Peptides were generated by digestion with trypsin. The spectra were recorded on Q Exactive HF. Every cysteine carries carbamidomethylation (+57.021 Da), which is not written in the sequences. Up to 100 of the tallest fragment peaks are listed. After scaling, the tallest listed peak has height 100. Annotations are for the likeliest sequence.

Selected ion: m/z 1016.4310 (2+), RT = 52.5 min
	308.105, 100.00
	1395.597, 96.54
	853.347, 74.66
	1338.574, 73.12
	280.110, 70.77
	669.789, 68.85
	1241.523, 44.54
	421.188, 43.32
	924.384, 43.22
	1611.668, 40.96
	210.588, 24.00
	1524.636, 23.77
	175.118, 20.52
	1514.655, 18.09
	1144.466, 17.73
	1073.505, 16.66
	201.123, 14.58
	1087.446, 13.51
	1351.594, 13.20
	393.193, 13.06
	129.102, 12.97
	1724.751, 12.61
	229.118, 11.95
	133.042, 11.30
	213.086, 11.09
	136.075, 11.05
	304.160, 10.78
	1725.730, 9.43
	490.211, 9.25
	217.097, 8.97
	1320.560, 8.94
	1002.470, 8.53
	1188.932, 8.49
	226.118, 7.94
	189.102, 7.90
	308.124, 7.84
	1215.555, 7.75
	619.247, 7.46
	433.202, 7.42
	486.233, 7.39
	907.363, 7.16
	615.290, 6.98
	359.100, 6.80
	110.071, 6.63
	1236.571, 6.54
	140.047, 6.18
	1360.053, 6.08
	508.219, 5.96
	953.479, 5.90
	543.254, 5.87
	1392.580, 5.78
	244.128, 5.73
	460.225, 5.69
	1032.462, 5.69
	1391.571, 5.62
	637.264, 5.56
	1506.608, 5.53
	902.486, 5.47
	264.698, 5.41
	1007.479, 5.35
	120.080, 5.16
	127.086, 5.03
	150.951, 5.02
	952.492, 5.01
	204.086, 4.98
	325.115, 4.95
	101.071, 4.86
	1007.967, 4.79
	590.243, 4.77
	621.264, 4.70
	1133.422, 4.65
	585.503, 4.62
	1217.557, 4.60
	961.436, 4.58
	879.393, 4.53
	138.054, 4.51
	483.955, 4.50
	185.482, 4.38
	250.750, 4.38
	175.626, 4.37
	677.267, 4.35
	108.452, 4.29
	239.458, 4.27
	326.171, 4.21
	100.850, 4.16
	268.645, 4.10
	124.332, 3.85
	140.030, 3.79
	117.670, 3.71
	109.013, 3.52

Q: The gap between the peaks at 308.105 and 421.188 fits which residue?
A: Delta = 113.083; match: leucine or isoleucine (L/I) (residue mass 113.084).

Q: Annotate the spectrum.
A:
  175.118 y(1) +R
  304.160 y(2) +E
  433.202 y(3) +E
  853.347 y(6) +PYC
  924.384 y(7) +A
  1087.446 y(8) +Y
  1144.466 y(9) +G
  1241.523 y(10) +P
  621.264 y(10) 2+
  1338.574 y(11) +P
  669.789 y(11) 2+
  1395.597 y(12) +G
  1524.636 y(13) +E
  1611.668 y(14) +S
  1724.751 y(15) +I
  308.105 b(2) +CF
  421.188 b(3) +I
  508.219 b(4) +S
  637.264 b(5) +E
  907.363 y(7)-NH3
  1320.560 y(11)-H2O
  490.211 b(4)-H2O
  619.247 b(5)-H2O
  133.042 a(1)
  280.110 a(2)
  393.193 a(3)
  201.123 IS internal
  486.233 PPGYA internal
  120.080 imm F
  136.075 imm Y

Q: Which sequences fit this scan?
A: CFISEGPPGYAPYCEER
Match confidence: 99%

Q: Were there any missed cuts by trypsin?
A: None.

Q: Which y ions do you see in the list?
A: y1, y2, y3, y6, y7, y8, y9, y10, y11, y12, y13, y14 and y15.

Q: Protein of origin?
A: Unconventional myosin-VIIa-like (LOC116295229, A0A6P8HR51, Actinia tenebrosa), residues 1185 to 1201.

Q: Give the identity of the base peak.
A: The ion b(2) accounts for m/z 308.105: the first 2 residues (CF), charge 1+.